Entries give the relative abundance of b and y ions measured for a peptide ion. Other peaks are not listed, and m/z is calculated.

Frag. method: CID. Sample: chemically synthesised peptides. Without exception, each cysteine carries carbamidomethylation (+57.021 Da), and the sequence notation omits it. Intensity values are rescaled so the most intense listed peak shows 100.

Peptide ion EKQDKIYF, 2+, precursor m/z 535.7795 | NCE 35
	(166.09, 40) <y1+>
	(329.15, 100) <y2+>
	(343.18, 10) <y5++>
	(371.71, 60) <b6++>
	(453.24, 100) <b7++>
	(471.26, 30) <y7++>
	(501.23, 50) <b4+>
	(570.33, 30) <y4+>
	(629.33, 20) <b5+>
	(685.36, 30) <y5+>
	(742.41, 50) <b6+>
	(813.41, 60) <y6+>
	(905.47, 40) <b7+>

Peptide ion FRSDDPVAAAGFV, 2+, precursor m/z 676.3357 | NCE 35
	(265.15, 4) <y2+>
	(304.18, 1) <b2+>
	(322.18, 3) <y3+>
	(393.21, 7) <y4+>
	(464.25, 5) <y5+>
	(480.23, 3) <b9++>
	(506.24, 1) <b4+>
	(515.75, 7) <b10++>
	(535.29, 7) <y6+>
	(544.26, 25) <b11++>
	(617.80, 100) <b12++>
	(621.26, 8) <b5+>
	(634.36, 1) <y7+>
	(731.41, 5) <y8+>
	(817.38, 11) <b7+>
	(888.42, 13) <b8+>
	(959.46, 22) <b9+>
	(1030.50, 18) <b10+>
	(1048.49, 1) <y11+>
	(1087.52, 14) <b11+>

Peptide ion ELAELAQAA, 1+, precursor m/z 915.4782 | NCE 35
	(314.17, 3) <b3+>
	(443.21, 1) <b4+>
	(473.27, 3) <y5+>
	(556.30, 7) <b5+>
	(602.31, 2) <y6+>
	(627.33, 21) <b6+>
	(673.35, 5) <y7+>
	(755.39, 36) <b7+>
	(826.43, 100) <b8+>

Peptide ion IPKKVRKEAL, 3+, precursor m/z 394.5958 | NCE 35
	(211.14, 3) <b2+>
	(358.23, 1) <y6++>
	(422.27, 2) <y7++>
	(486.32, 25) <y8++>
	(525.84, 10) <b9++>
	(534.85, 100) <y9++>
	(843.54, 1) <y7+>

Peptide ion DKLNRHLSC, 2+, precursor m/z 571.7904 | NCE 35
	(179.05, 11) <y1+>
	(244.13, 6) <b2+>
	(266.08, 34) <y2+>
	(357.21, 7) <b3+>
	(379.16, 7) <y3+>
	(382.71, 5) <b6++>
	(439.25, 54) <b7++>
	(450.23, 15) <y7++>
	(471.26, 2) <b4+>
	(482.77, 92) <b8++>
	(514.28, 100) <y8++>
	(516.22, 13) <y4+>
	(627.36, 15) <b5+>
	(672.32, 12) <y5+>
	(764.42, 25) <b6+>
	(786.37, 45) <y6+>
	(877.50, 61) <b7+>
	(899.45, 44) <y7+>
	(964.53, 4) <b8+>

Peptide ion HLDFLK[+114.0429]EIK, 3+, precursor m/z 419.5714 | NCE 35
	(130.60, 8) <y2++>
	(147.11, 17) <y1+>
	(251.15, 7) <b2+>
	(260.20, 60) <y2+>
	(313.67, 5) <b5++>
	(316.19, 33) <y4++>
	(366.18, 40) <b3+>
	(372.73, 35) <y5++>
	(389.24, 38) <y3+>
	(434.74, 23) <b6++>
	(446.27, 46) <y6++>
	(499.26, 28) <b7++>
	(503.78, 5) <y7++>
	(513.25, 100) <b4+>
	(555.80, 28) <b8++>
	(560.32, 2) <y8++>
	(626.33, 72) <b5+>
	(631.38, 90) <y4+>
	(744.46, 2) <y5+>
	(868.47, 2) <b6+>
	(997.51, 2) <b7+>

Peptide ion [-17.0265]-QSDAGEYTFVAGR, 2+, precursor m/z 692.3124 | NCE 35
	(232.14, 5) <y2+>
	(303.18, 11) <y3+>
	(314.10, 2) <b3+>
	(385.14, 7) <b4+>
	(402.25, 12) <y4+>
	(407.22, 1) <y7++>
	(442.16, 4) <b5+>
	(535.77, 2) <y10++>
	(549.31, 43) <y5+>
	(571.20, 16) <b6+>
	(593.28, 2) <y11++>
	(636.80, 1) <y12++>
	(650.36, 14) <y6+>
	(734.26, 8) <b7+>
	(813.43, 24) <y7+>
	(835.31, 100) <b8+>
	(942.47, 2) <y8+>
	(982.38, 3) <b9+>
	(999.49, 6) <y9+>
	(1081.45, 14) <b10+>
	(1152.48, 8) <b11+>
	(1209.51, 1) <b12+>

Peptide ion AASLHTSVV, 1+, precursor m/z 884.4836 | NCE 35
	(480.26, 16) <b5+>
	(542.29, 13) <y5+>
	(581.30, 24) <b6+>
	(655.38, 3) <y6+>
	(668.34, 19) <b7+>
	(742.41, 4) <y7+>
	(767.40, 100) <b8+>

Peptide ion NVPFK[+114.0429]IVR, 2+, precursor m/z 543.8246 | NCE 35
	(175.12, 1) <y1+>
	(214.12, 5) <b2+>
	(437.27, 100) <y6++>
	(486.80, 3) <y7++>
	(873.53, 33) <y6+>

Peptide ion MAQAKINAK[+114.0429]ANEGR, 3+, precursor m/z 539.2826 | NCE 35
	(175.12, 9) <y1+>
	(203.08, 13) <b2+>
	(232.14, 9) <y2+>
	(331.14, 13) <b3+>
	(361.18, 5) <y3+>
	(394.70, 11) <y6++>
	(402.18, 6) <b4+>
	(430.22, 11) <y7++>
	(475.23, 17) <y4+>
	(487.24, 9) <y8++>
	(530.28, 11) <b5+>
	(546.26, 29) <y5+>
	(571.31, 6) <b10++>
	(607.83, 27) <y10++>
	(628.33, 3) <b11++>
	(643.36, 100) <b6+>
	(692.85, 8) <b12++>
	(707.38, 88) <y12++>
	(742.90, 43) <y13++>
	(757.40, 7) <b7+>
	(788.40, 4) <y6+>
	(828.44, 6) <b8+>
	(859.44, 1) <y7+>
	(973.48, 1) <y8+>